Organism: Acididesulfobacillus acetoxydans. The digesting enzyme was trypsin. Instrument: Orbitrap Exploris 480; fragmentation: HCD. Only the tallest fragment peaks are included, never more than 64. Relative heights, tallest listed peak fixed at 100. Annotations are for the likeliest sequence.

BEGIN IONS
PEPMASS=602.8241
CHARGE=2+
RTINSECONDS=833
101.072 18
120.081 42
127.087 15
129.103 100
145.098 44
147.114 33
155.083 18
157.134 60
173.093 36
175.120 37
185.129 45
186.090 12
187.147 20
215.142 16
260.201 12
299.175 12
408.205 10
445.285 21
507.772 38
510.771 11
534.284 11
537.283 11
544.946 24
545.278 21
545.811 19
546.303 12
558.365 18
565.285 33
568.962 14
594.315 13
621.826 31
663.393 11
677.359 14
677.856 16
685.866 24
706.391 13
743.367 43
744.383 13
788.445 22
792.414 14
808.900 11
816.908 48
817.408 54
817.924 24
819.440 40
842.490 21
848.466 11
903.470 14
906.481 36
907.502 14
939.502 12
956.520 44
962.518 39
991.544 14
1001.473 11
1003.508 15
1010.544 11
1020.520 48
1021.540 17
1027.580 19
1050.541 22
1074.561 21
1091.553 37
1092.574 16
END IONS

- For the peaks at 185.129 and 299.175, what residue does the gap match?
  For a gap of 114.046, the match is asparagine (N), with residue mass 114.043.

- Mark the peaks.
  129.103,y1-H2O+
157.134,a2+
1020.520,y9+
185.129,b2+
956.520,y9-CH4SO+
819.440,y7+
1091.553,y10+
906.481,y8+
147.114,y1+
445.285,y4+
558.365,y5+
1003.508,y9-NH3+
594.315,precursor-NH3++
299.175,b3+
260.201,y2+
537.283,y10-H2O++
510.771,y9++

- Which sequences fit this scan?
  IANSNM[+15.9949]LNALK, probability 0.99

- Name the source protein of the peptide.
  Hydantoin utilization protein A (DEACI_1481, A0A8S0W2N5), residues 416 to 426.

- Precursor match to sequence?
  The calculated m/z comes out at 602.8214, for an error of +4.6 ppm.

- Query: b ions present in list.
  b2 and b3.

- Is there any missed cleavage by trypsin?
  Count: 0.